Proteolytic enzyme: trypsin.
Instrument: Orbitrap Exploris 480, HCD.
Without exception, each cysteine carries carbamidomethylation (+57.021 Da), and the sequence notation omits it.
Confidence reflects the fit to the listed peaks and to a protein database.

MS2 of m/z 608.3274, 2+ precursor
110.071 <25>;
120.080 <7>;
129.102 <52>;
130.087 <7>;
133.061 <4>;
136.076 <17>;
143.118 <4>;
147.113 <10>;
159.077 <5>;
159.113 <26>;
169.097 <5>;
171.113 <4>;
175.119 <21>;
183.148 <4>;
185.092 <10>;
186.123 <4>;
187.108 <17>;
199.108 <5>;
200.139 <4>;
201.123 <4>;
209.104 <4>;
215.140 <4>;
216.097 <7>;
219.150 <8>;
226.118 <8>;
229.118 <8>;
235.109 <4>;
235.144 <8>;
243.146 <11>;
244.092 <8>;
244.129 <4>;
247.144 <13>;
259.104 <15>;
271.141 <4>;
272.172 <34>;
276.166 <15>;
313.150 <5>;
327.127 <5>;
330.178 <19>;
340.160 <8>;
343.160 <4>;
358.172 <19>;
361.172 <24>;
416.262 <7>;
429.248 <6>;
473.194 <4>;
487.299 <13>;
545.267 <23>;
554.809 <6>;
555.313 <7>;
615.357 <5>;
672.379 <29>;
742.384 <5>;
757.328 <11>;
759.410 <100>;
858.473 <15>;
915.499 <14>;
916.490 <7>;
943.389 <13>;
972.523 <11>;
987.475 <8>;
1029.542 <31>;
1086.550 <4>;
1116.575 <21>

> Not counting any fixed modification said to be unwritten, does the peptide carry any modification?
No, none.

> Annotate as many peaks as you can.
y1	175.119
y4	416.262
y5	487.299
y6	615.357
y7	672.379
y8	759.410
y9	858.473
y10	915.499
y11	972.523
y12	1029.542
y13	1116.575
b2	187.108
b3	244.129
b5	358.172
y8-NH3	742.384
b2-H2O	169.097
b3-H2O	226.118
b5-H2O	340.160
a2	159.113
a5	330.178
internal SGGG	259.104
internal GGGV	271.141

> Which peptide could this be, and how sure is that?
VSGGGVSGQAGAIR
Confidence: confident, 99%